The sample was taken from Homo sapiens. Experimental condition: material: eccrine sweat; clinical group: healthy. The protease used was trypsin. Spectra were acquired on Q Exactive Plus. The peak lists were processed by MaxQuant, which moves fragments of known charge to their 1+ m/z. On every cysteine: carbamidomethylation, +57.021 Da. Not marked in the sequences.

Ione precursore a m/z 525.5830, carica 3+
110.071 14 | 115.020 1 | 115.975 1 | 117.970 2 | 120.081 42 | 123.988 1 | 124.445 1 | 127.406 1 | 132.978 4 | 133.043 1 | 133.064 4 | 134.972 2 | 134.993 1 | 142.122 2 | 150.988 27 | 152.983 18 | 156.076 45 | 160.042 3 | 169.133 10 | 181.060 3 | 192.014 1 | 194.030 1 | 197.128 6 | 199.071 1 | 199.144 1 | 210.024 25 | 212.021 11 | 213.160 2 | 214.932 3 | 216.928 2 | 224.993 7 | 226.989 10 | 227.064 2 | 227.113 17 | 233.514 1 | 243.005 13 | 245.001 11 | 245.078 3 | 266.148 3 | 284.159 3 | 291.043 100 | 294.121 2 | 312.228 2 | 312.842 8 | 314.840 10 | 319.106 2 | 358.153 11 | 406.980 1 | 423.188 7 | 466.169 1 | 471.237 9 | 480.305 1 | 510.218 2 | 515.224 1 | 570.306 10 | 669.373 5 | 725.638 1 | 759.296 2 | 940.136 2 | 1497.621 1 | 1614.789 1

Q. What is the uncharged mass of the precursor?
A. (m/z − 1.00728) × 3 = 1573.727 Da.

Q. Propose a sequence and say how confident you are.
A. EDPVSCAFVVLMAH
Posterior probability: 99%
Runners-up: none in contention

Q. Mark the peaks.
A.
  110.071 imm(H)
  120.081 imm(F)
  133.043 imm(C(cam))
  156.076 y1
  227.064 b2-H2O
  227.113 y2
  245.078 b2
  266.148 internal-PVS-H2O
  284.159 internal-PVS
  312.228 internal-VVL
  319.106 internal-SCA
  358.153 y3
  423.188 b4-H2O
  471.237 y4
  510.218 b5-H2O
  515.224 internal-PVSCA
  570.306 y5
  669.373 y6
  759.296 b7

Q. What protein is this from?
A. Caspase-14 (CASP14, P31944), residues 76 to 89.

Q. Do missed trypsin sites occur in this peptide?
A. Missed sites: 0.

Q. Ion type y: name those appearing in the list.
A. y1, y2, y3, y4, y5 and y6.